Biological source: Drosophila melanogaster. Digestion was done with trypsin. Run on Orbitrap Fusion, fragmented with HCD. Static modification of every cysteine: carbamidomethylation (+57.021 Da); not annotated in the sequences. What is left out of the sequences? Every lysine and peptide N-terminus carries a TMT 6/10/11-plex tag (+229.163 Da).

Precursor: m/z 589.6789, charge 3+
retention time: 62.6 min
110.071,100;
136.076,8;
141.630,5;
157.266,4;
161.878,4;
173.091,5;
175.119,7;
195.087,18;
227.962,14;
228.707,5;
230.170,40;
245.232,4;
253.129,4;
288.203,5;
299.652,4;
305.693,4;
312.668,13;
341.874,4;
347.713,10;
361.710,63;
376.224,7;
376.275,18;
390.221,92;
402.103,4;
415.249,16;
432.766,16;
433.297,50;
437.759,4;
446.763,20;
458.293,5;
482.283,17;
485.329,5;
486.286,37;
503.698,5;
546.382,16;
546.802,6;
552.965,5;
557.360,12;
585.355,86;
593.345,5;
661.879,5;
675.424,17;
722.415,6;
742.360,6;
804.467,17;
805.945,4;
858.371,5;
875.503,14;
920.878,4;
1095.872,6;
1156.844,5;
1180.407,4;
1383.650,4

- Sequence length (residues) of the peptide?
  The peptide is 13 residues long.

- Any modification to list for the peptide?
  Modifications to report: none.

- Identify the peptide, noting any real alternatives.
  ANAVHGLAEEIGK
P(correct): 99%

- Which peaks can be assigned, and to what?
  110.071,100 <imm. H>;
136.076,8 <?>;
141.630,5 <?>;
157.266,4 <?>;
161.878,4 <?>;
173.091,5 <?>;
175.119,7 <?>;
195.087,18 <internal HG>;
227.962,14 <?>;
228.707,5 <?>;
230.170,40 <whole tag>;
245.232,4 <?>;
253.129,4 <?>;
288.203,5 <?>;
299.652,4 <?>;
305.693,4 <?>;
312.668,13 <?>;
341.874,4 <?>;
347.713,10 <?>;
361.710,63 <b5(2+)>;
376.224,7 <?>;
376.275,18 <y1>;
390.221,92 <b6(2+)>;
402.103,4 <?>;
415.249,16 <b2>;
432.766,16 <?>;
433.297,50 <y2>;
437.759,4 <b7-H2O(2+)>;
446.763,20 <b7(2+)>;
458.293,5 <a3>;
482.283,17 <b8(2+)>;
485.329,5 <?>;
486.286,37 <b3>;
503.698,5 <?>;
546.382,16 <y3>;
546.802,6 <b9(2+)>;
552.965,5 <?>;
557.360,12 <a4>;
585.355,86 <b4>;
593.345,5 <?>;
661.879,5 <?>;
675.424,17 <y4>;
722.415,6 <b5>;
742.360,6 <?>;
804.467,17 <y5>;
805.945,4 <?>;
858.371,5 <?>;
875.503,14 <y6>;
920.878,4 <?>;
1095.872,6 <?>;
1156.844,5 <?>;
1180.407,4 <?>;
1383.650,4 <?>

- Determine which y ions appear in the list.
  y1, y2, y3, y4, y5 and y6.

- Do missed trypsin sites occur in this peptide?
  There are none.